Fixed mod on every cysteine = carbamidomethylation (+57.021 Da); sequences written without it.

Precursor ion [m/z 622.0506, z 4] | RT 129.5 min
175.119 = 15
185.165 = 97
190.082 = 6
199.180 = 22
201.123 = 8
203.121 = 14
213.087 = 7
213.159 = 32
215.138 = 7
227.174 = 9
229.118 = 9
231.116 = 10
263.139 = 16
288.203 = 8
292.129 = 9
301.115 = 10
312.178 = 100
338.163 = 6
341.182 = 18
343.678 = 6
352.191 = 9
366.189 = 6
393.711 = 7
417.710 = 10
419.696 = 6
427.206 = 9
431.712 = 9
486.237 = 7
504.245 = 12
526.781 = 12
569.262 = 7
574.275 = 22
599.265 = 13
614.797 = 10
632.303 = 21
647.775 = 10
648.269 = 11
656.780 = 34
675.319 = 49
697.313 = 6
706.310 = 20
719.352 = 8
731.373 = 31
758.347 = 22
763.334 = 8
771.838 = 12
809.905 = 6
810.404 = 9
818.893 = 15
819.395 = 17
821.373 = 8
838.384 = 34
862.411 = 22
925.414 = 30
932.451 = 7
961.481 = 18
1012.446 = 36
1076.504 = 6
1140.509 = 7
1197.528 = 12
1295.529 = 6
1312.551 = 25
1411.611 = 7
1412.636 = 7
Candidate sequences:
1. VLPDKYQVMVN(deam)GQSSYTFDHR (secure)
Modified residues: deamidation on N11 | Calculated mass: 2484.1744 Da | Precursor mass error: -0.4 ppm | Share of listed intensity explained: 72% | Cleavages seen: 15 of 20 | Organism: Homo sapiens | Precursor neutral mass: 2484.173 Da | Residues the ladder does not order: V1-L2, P3-Q7
What each peak is: 175.119 is y1 | 185.165 is a2 | 203.121 is internal-VM-CO | 213.087 is internal-PD | 213.159 is b2 | 231.116 is internal-VM | 292.129 is internal-YQ | 301.115 is internal-N(deam)GQ | 312.178 is y2 | 338.163 is y5^2 | 341.182 is internal-PDK | 419.696 is y6^2 | 427.206 is y3 | 504.245 is internal-PDKY | 574.275 is y4 | 599.265 is y10^2 | 632.303 is internal-PDKYQ | 647.775 is y11-H2O^2 | 648.269 is y11-NH3^2 | 656.780 is y11^2 | 675.319 is y5 | 697.313 is y12-H2O^2 | 706.310 is y12^2 | 731.373 is internal-PDKYQV | 758.347 is y19^3 | 771.838 is y13^2 | 821.373 is y14^2 | 838.384 is y6 | 925.414 is y7 | 1012.446 is y8 | 1140.509 is y9 | 1197.528 is y10 | 1295.529 is y11-NH3 | 1312.551 is y11 | 1411.611 is y12

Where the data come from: The sample originates from Homo sapiens. Sample details: material: peripheral blood mononuclear cell nuclear extract; treatment: none (nuclear proteome); extract: nuclear extract, FASP digest; method: label-free, SAX fractionation; fraction: SAX pH 6. Fragment ions were generated by HCD.